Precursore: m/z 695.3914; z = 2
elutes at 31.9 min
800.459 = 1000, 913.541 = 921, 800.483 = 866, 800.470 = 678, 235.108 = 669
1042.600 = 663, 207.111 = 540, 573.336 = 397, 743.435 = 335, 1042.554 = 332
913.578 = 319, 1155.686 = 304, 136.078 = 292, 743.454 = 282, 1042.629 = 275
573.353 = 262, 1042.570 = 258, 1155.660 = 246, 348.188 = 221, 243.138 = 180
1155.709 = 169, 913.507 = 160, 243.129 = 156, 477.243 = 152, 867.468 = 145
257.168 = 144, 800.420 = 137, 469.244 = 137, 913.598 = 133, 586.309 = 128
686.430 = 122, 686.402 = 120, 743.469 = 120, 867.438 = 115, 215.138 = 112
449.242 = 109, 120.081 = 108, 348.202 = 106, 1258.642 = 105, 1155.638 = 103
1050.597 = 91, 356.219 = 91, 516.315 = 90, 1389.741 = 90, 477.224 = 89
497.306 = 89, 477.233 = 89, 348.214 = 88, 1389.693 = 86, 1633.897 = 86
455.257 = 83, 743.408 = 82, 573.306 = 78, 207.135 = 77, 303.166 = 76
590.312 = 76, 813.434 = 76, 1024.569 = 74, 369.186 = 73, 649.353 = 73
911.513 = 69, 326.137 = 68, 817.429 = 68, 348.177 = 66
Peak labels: 516.315 y4; 573.336 y5; 686.430 y6; 743.435 y7; 800.459 y8; 913.541 y9; 1042.600 y10; 1155.686 y11; 235.108 b2; 348.188 b3; 477.233 b4; 590.312 b5; 1024.569 y10-H2O; 207.111 a2; 449.242 a4; 356.219 int LEL; 136.078 Imm-Y
Candidate: AYLELGGLGERVL [99%]
Elemental formula: C63H104N16O19; Precursor mass error: +1.4 ppm; Intensity explained: 44%; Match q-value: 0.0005; Residues the ladder does not order: A1-Y2, E10-L13

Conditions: Sampled organism(s): Homo sapiens. Recorded for this sample: run type: fraction series; strain: IHW09090; material: HLA-homozygous B lymphoblastoid cells; medium: RPMI with 15% fetal bovine serum and sodium pyruvate; extract: HLA-DQ-bound peptides (SPVL3 antibody affinity eluate); fraction: RP-HPLC fraction 24. Digestion enzyme: none used. Recorded on TripleTOF 5600.